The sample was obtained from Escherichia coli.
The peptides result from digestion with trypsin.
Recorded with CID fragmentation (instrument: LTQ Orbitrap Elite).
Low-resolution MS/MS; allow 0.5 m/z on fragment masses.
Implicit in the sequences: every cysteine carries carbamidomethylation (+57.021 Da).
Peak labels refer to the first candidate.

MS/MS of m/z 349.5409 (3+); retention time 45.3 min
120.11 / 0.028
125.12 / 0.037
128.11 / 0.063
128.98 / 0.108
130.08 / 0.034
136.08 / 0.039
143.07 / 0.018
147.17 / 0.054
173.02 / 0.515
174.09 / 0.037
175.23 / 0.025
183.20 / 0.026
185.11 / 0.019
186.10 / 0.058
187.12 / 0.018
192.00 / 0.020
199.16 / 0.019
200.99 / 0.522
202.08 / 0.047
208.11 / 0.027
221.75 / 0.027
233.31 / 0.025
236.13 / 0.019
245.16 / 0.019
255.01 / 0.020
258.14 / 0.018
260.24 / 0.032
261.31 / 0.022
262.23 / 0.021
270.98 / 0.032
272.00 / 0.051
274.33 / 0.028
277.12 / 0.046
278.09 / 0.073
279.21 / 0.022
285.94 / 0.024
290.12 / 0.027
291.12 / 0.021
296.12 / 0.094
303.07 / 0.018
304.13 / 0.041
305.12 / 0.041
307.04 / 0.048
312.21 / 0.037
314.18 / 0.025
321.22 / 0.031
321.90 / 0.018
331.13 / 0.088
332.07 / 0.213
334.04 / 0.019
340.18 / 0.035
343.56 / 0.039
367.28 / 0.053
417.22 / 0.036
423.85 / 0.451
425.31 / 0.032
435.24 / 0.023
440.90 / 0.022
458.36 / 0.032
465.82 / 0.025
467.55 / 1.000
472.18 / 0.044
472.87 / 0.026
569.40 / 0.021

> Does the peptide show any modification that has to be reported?
No, there is none to report.

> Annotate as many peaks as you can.
- 147.17: y1
- 307.04: y2
- 435.24: y3
- 423.85: y7 2+
- 467.55: y8 2+
- 200.99: b2
- 314.18: b3
- 128.98: y1-H2O
- 296.12: b3-H2O
- 173.02: a2

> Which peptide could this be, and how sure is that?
{"ISLGLKQCK": "very high, 99%"}

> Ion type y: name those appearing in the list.
y1, y2, y3, y7 and y8.

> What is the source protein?
Small ribosomal subunit protein bS1 (rpsA, P0AG69), residues 342 to 350.

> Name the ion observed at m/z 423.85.
Peak at m/z 423.85, assigned y7 2+: the last 7 residues (LGLKQCK), charge 2+.